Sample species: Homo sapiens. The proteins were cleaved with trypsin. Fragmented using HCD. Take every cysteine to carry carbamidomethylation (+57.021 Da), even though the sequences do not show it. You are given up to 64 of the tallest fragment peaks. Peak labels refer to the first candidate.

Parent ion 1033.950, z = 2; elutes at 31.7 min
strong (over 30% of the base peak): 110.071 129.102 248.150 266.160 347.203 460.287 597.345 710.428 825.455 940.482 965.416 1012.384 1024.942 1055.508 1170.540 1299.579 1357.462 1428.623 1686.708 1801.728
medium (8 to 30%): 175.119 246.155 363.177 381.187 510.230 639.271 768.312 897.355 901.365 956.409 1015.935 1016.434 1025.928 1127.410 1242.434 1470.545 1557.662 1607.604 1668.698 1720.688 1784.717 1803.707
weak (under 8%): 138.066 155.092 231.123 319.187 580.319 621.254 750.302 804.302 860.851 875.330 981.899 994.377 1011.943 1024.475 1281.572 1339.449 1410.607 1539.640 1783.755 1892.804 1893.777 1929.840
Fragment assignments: 110.071 immonium H; 175.119 y1; 246.155 y2; 248.150 b2-H2O; 266.160 b2; 347.203 y3; 363.177 b3-H2O; 381.187 b3; 460.287 y4; 510.230 b4; 580.319 y5-NH3; 597.345 y5; 639.271 b5; 710.428 y6; 750.302 b6-H2O; 768.312 b6; 804.302 b13²⁺; 825.455 y7; 860.851 b14²⁺; 897.355 b7; 901.365 y15²⁺; 940.482 y8; 956.409 y16-H2O²⁺; 965.416 y16²⁺; 994.377 b8-H2O; 1012.384 b8; 1024.942 p-H2O²⁺; 1055.508 y9; 1127.410 b9; 1170.540 y10; 1242.434 b10; 1281.572 y11-H2O; 1299.579 y11; 1339.449 b11-H2O; 1357.462 b11; 1410.607 y12-H2O; 1428.623 y12; 1470.545 b12; 1539.640 y13-H2O; 1557.662 y13; 1607.604 b13; 1668.698 y14-H2O; 1686.708 y14; 1720.688 b14; 1784.717 y15-NH3; 1801.728 y15; 1929.840 y16
Putative peptide: HKDEEEEDDDDIHITAR
Confidence: firm
Theoretical neutral mass: 2065.8825 Da | Share of listed intensity explained: 90% | Backbone bonds with an ion: 16 of 16 | From protein: Aspartate-rich protein 1 (DRICH1, Q6PGQ1) | Position in protein: 195-211 | Taxon: Homo sapiens | Precursor neutral mass: 2065.885 Da